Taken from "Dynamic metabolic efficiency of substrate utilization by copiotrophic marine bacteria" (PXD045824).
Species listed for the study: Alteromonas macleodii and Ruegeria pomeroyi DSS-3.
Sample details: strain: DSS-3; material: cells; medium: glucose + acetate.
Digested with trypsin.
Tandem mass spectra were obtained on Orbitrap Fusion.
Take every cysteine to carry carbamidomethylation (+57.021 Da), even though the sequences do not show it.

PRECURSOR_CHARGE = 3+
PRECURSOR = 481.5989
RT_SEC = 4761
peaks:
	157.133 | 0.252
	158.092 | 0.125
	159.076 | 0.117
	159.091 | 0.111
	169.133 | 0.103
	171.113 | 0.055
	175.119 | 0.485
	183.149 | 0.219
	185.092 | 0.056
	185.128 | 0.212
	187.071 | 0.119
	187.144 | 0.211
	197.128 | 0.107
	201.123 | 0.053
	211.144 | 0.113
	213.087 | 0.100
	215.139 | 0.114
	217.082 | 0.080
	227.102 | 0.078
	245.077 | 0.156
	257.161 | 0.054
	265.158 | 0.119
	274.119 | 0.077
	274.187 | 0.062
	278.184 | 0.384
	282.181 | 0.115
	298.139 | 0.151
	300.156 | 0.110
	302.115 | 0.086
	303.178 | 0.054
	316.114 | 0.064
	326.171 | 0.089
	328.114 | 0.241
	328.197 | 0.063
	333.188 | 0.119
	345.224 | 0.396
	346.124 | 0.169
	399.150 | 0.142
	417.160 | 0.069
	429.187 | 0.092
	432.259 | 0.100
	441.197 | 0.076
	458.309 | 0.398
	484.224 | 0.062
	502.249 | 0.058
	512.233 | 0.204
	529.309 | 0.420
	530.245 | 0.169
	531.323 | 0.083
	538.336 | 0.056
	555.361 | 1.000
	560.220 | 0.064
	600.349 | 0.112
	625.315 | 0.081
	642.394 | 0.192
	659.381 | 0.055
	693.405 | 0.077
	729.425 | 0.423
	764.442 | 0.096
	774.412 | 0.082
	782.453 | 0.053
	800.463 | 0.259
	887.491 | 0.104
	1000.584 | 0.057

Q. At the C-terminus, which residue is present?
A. Arginine, R.

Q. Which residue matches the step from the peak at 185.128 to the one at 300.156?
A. Difference 115.028, in line with aspartate (D) (residue mass 115.027).

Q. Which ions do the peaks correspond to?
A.
| m/z | ion |
|---|---|
| 175.119 | y1 +R |
| 274.187 | y2 +V |
| 345.224 | y3 +A |
| 458.309 | y4 +L |
| 555.361 | y5 +P |
| 278.184 | y5 2+ |
| 642.394 | y6 +S |
| 729.425 | y7 +S |
| 800.463 | y8 +A |
| 185.128 | b2 +LA |
| 300.156 | b3 +D |
| 530.245 | b5 +ET |
| 158.092 | y1-NH3 |
| 257.161 | y2-NH3 |
| 328.197 | y3-NH3 |
| 538.336 | y5-NH3 |
| 782.453 | y8-H2O |
| 512.233 | b5-H2O |
| 625.315 | b6-H2O |
| 157.133 | a2 |
| 502.249 | a5 |
| 159.076 | internal AS |
| 171.113 | internal AV |
| 183.149 | internal PL-CO |
| 185.092 | internal SP |
| 187.071 | internal AD |
| 187.144 | internal TI-CO |
| 197.128 | internal TI-H2O |
| 211.144 | internal PL |
| 215.139 | internal TI |
| 217.082 | internal DE-CO |
| 245.077 | internal DE |
| 282.181 | internal PLA |
| 316.114 | internal ADE |
| 328.114 | internal DET-H2O |
| 346.124 | internal DET |
| 417.160 | internal ADET |

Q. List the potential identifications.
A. LADETIASSPLAVR (prob. 99%)

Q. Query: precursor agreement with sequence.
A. Theory gives m/z 481.5998; the error is then -1.9 ppm.